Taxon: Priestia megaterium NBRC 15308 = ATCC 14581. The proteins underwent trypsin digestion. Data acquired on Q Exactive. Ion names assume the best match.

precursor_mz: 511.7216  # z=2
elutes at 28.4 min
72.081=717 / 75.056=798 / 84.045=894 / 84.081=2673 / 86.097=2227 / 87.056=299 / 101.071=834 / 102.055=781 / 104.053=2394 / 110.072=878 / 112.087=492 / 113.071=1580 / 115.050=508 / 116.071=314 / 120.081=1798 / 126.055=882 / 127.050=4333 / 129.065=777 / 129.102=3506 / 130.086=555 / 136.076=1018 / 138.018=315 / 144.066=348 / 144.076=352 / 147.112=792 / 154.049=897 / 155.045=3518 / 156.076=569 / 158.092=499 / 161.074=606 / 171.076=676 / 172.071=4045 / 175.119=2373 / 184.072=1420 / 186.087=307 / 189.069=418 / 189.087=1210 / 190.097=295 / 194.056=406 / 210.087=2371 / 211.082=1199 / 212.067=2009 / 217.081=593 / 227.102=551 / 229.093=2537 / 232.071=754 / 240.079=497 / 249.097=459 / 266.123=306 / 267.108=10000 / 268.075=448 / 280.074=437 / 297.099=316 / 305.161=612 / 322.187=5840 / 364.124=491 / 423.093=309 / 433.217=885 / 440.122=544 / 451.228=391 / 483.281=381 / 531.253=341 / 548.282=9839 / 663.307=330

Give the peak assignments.
ion	m/z
imm E-H2O	84.045
imm N	87.056
imm E	102.055
imm M	104.053
imm R-NH3	112.087
imm F	120.081
a2	144.076
b2-NH3	155.045
y1-NH3	158.092
internal GM-CO	161.074
b2	172.071
y1	175.119
internal GM	189.069
b3-H2O	211.082
b3-NH3	212.067
internal PE	227.102
b3	229.093
y2-NH3	305.161
y2	322.187
y3-H2O	433.217
y3	451.228
y4-NH3	531.253
y4	548.282
y5	663.307

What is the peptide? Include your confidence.
GNGMDPEFR [99%]

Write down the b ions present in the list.
b2 and b3.

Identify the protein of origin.
Arginine decarboxylase (CIB87_04010, A0AA86I3L9), residues 32 to 40 (shared; other genes: 2).

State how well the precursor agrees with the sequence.
Theoretical m/z = 511.7216, thus error = -0.1 ppm.

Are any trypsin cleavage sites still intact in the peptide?
None.